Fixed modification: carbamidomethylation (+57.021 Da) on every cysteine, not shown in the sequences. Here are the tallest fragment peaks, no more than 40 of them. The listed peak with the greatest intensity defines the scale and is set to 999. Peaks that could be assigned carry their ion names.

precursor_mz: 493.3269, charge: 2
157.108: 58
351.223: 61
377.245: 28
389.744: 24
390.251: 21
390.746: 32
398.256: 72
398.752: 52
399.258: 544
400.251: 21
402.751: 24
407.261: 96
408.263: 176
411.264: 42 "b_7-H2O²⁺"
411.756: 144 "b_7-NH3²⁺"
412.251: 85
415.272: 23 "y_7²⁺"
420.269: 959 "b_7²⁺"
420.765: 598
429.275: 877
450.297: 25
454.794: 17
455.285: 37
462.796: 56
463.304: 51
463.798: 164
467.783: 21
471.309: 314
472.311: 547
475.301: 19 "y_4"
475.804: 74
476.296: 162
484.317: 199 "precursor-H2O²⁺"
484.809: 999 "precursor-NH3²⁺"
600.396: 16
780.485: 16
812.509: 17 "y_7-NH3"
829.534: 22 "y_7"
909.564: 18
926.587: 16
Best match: RVVRATRK
Estimated confidence: 80%
Observed mass: 984.639 Da

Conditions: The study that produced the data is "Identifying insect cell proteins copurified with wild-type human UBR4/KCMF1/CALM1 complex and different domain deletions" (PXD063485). Organism(s): Trichoplusia ni. Sample details: strain: High Five cells; material: purified recombinant human UBR4/KCMF1/CALM1 complex with copurified insect proteins; extract: HisTrap affinity and size-exclusion purification. Proteins were subjected to digestion with trypsin. Instrument: Orbitrap Exploris 480, HCD.